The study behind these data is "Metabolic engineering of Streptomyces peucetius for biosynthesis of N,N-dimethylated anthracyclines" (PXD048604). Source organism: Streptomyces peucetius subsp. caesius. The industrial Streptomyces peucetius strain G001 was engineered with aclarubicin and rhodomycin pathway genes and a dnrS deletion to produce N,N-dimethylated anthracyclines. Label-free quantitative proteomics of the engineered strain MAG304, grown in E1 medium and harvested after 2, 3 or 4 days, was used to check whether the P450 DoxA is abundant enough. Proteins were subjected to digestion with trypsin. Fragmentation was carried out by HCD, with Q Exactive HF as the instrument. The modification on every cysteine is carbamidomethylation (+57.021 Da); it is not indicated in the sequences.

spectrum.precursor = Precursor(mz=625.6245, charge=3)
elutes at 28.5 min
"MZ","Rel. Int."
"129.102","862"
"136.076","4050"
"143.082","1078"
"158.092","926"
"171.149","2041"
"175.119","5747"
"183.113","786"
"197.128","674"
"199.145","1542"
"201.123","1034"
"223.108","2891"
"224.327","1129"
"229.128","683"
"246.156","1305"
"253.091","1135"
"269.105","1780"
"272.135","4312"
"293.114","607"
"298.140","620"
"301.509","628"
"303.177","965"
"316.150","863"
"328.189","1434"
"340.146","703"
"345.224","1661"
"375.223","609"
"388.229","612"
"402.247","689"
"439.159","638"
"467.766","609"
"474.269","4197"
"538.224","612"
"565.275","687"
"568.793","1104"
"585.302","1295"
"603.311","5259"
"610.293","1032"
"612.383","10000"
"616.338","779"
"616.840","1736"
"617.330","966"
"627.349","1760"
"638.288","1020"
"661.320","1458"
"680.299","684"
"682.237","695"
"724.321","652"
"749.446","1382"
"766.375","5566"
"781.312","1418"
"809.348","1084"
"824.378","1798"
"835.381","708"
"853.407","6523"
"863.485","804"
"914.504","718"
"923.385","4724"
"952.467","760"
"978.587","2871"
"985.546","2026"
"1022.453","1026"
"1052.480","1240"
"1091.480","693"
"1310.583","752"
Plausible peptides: {"AAVGEHDENVSYEEVAR": "secure, 99%"}
Theoretical neutral mass: 1873.8442 Da
Share of listed intensity explained: 47%
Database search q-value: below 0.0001
Order not fixed by the main ion series: V3-E5
Peak identities:
136.08 → immonium Y
143.08 → b2
158.09 → y1-NH3
175.12 → y1
229.13 → y2-NH3
246.16 → y2
253.09 → internal HD
293.11 → internal YE
345.22 → y3
439.16 → internal GEHD
474.27 → y4
565.28 → b6
585.30 → y5-H2O
603.31 → y5
680.30 → b7
724.32 → y12^2+
766.38 → y6
809.35 → b8
853.41 → y7
923.39 → b9
952.47 → y8
1022.45 → b10
1091.48 → b11-H2O
1310.58 → y11